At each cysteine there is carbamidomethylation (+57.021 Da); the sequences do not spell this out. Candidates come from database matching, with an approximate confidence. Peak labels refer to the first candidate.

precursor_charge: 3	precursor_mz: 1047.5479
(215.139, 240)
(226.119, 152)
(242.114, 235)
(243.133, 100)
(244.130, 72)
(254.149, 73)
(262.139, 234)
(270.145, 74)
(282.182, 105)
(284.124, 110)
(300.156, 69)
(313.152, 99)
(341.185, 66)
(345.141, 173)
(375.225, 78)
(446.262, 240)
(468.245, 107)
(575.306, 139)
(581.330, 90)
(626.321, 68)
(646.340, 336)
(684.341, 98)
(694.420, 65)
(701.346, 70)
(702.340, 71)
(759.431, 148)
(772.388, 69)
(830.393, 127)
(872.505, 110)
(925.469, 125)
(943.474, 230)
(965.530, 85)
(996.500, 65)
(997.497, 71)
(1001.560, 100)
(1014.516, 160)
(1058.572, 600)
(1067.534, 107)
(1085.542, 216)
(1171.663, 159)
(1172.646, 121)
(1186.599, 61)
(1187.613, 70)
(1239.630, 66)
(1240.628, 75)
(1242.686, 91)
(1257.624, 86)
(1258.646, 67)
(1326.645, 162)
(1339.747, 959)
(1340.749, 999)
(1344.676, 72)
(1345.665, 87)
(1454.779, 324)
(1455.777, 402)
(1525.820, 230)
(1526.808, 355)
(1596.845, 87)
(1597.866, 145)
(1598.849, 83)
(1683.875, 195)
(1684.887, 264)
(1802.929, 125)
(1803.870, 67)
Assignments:
  262.139 y2 +DK
  375.225 y3 +I
  446.262 y4 +A
  575.306 y5 +E
  646.340 y6 +A
  759.431 y7 +I
  872.505 y8 +L
  1001.560 y9 +E
  1058.572 y10 +G
  1171.663 y11 +I
  1242.686 y12 +A
  1339.747 y13 +P
  1454.779 y14 +D
  1525.820 y15 +A
  1596.845 y16 +A
  1683.875 y17 +S
  243.133 b2 +EI
  702.340 b6
  830.393 b7 +Q
  943.474 b8 +I
  1014.516 b9 +A
  1085.542 b10 +A
  1186.599 b11 +T
  1257.624 b12 +A
  1344.676 b13 +S
  244.130 y2-H2O
  925.469 b8-H2O
  996.500 b9-H2O
  997.497 b9-NH3
  1067.534 b10-H2O
  1239.630 b12-H2O
  1240.628 b12-NH3
  1326.645 b13-H2O
  215.139 a2
  282.182 internal-PAI
  284.124 internal-ADP
  300.156 internal-IGE
  345.141 internal-SAAD
  468.245 internal-PAIGE
  581.330 internal-PAIGEL
  1187.613 b11 M+1
  1340.749 y13 M+1
  1455.777 y14 M+1
  1684.887 y17 M+1
Peptide matches:
  EIDSKEQIAATASISAADPAIGELIAEAIDK | 90%
  EVESKEQIAATASISAADPAIGELIAEAIDK | 5%
The fragments do not clearly separate these candidates.
Modifications: none | Chemical formula: C135H226N34O51 | Theoretical neutral mass: 3139.6136 Da | Explained intensity: 79% | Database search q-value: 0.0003

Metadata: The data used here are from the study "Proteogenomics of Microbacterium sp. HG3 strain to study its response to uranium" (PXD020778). The biological source of the sample is Microbacterium sp. Sample details: strain: HG3. Proteolytic enzyme: trypsin. Instrument | Q Exactive HF.